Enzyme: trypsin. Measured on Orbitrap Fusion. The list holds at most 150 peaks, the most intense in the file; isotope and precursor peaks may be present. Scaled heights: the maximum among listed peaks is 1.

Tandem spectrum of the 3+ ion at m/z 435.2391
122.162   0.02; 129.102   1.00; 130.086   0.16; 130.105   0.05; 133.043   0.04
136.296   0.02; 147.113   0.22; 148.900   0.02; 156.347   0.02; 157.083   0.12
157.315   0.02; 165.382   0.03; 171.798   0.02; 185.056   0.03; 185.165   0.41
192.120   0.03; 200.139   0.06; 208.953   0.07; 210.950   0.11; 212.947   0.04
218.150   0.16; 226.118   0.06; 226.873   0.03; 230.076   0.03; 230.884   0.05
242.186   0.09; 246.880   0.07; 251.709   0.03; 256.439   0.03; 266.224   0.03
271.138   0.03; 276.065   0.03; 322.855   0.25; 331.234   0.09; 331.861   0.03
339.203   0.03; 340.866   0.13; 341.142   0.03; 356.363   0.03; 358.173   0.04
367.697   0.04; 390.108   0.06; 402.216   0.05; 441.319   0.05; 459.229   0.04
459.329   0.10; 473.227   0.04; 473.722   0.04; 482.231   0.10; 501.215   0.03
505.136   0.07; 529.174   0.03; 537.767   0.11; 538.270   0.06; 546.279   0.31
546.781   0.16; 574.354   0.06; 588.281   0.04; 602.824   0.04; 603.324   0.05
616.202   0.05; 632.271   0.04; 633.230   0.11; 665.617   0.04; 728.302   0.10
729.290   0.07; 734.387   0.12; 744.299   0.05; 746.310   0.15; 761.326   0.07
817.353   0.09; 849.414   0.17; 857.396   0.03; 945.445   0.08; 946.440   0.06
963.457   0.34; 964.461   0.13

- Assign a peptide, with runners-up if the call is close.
  - VLKNDC(+57.02)DKLAK	almost certain

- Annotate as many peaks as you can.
  - y1-H2O+, 129.102
- y1-NH3+, 130.086
- y1-H2O+ M+1, 130.105
- immonium C(cam), 133.043
- y1+, 147.113
- a2+, 185.165
- y2-H2O+, 200.139
- y2+, 218.150
- y3+, 331.234
- KND internal, 358.173
- y6++, 367.697
- NDC(+57.02) internal, 390.108
- y10+++, 402.216
- y4-H2O+, 441.319
- y4+, 459.329
- y8-H2O++, 473.227
- y8-NH3++, 473.722
- y8++, 482.231
- NDC(+57.02)D internal, 505.136
- y9-NH3++, 537.767
- y9-NH3++ M+1, 538.270
- y9++, 546.279
- y9++ M+1, 546.781
- y5+, 574.354
- y10++, 602.824
- y10++ M+1, 603.324
- y6+, 734.387
- y7+, 849.414
- y8-H2O+, 945.445
- y8-H2O+ M+1, 946.440
- y8+, 963.457
- y8+ M+1, 964.461